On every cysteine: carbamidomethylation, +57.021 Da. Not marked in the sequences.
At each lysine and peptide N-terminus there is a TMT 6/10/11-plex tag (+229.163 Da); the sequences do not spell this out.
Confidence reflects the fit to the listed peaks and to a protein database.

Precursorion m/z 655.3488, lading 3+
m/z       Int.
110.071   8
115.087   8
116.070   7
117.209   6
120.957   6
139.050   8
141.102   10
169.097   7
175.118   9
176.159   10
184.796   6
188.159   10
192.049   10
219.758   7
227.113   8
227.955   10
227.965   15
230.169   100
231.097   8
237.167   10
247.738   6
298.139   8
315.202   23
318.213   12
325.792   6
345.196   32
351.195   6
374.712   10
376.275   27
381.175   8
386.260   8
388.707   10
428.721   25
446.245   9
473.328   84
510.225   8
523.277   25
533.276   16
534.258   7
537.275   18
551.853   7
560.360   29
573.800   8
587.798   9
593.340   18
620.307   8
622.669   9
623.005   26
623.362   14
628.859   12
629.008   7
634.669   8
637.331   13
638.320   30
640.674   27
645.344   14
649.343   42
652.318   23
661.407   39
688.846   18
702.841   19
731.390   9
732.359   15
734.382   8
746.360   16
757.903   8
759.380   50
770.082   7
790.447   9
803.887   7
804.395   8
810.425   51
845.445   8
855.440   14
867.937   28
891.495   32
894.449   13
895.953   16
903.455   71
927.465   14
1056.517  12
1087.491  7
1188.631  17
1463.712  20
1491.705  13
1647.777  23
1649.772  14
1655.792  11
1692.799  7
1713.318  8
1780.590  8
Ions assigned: y1 376.275; y2 473.328; y2²⁺ 237.167; y3 560.360; y4 661.407; y5 790.447; y6 891.495; y9 1188.631; y13²⁺ 810.425; b1 345.196; b2 446.245; b3 533.276; b4 620.307; b5²⁺ 388.707; b8²⁺ 537.275; b9²⁺ 587.798; b10²⁺ 652.318; b11²⁺ 702.841; b12 1491.705; b12²⁺ 746.360; b5-NH3 759.380; b6-NH3²⁺ 428.721; b7-NH3 927.465; b8-NH3 1056.517; a12 1463.712; prec-H2O³⁺ 649.343; int. PA-CO 141.102; int. PA 169.097; int. ET 231.097; int. PAE 298.139; intact tag 230.169
Possible identities:
1) DTSSRPAETETSPK (confidence 0.99)
Modifications: only the fixed ones; Formula: C76[13C]8H140N20[15N]2O31; Calculated mass: 1963.0264 Da; Precursor error: -0.9 ppm; Intensity explained: 51%; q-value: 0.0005; Species: Drosophila melanogaster; Residues whose order the peaks leave open: P6-E8

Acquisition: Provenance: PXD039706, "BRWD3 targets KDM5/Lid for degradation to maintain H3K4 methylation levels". In terms of species, the sample is from Drosophila melanogaster. Protease used: trypsin. The mass spectrometer used was Orbitrap Fusion, with HCD as the fragmentation method.